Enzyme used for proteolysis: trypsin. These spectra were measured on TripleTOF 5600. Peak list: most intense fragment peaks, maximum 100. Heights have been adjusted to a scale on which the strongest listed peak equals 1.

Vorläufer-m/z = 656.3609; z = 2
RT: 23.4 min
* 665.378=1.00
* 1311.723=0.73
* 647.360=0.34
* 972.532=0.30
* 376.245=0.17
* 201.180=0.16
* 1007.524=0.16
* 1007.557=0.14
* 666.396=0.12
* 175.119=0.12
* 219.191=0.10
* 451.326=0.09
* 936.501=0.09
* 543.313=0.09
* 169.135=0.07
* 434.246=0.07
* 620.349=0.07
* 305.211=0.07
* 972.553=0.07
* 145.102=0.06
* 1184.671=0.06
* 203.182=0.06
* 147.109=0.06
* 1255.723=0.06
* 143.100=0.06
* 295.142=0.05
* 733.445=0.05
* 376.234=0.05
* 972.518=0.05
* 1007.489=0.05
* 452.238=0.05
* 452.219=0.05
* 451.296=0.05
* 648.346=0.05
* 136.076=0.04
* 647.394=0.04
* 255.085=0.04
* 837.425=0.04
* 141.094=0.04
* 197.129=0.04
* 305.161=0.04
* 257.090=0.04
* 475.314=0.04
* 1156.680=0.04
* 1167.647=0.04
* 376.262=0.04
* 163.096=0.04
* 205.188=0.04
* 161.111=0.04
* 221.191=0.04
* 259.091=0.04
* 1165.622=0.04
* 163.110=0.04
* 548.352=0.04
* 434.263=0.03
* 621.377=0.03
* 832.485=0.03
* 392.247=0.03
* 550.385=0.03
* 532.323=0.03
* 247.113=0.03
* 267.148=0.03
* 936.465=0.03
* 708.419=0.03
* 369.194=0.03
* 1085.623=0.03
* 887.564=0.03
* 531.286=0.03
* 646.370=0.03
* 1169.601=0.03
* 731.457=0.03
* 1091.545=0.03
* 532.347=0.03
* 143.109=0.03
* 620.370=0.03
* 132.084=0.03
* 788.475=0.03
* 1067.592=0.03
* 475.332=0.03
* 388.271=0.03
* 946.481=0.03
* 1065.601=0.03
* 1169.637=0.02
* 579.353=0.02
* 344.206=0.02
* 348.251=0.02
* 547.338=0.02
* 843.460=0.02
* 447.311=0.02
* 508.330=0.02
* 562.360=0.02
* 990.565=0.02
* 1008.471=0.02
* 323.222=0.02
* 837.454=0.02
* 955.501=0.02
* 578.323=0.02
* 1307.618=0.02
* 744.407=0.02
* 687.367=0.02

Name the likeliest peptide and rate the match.
- [iTRAQ8plex]-AVGDPVFFR - firm, 99%

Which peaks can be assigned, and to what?
175.119 = y1 +R; 665.378 = y5; 837.425 = y7 +GD; 936.501 = y8 +V; 376.245 = b1 +[iTRAQ8plex]-A; 475.314 = b2 +V; 532.347 = b3 +G; 647.360 = b4 +D; 744.407 = b5 +P; 990.565 = b7 +VF; 305.161 = y2-NH3; 452.238 = y3-NH3; 648.346 = y5-NH3; 972.553 = b7-H2O; 348.251 = a1; 305.211 = cleaved tag

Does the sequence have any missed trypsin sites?
The peptide contains none.

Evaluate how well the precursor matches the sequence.
Computed m/z 656.3718, giving -16.6 ppm error.

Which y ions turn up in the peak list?
y1, y5, y7 and y8.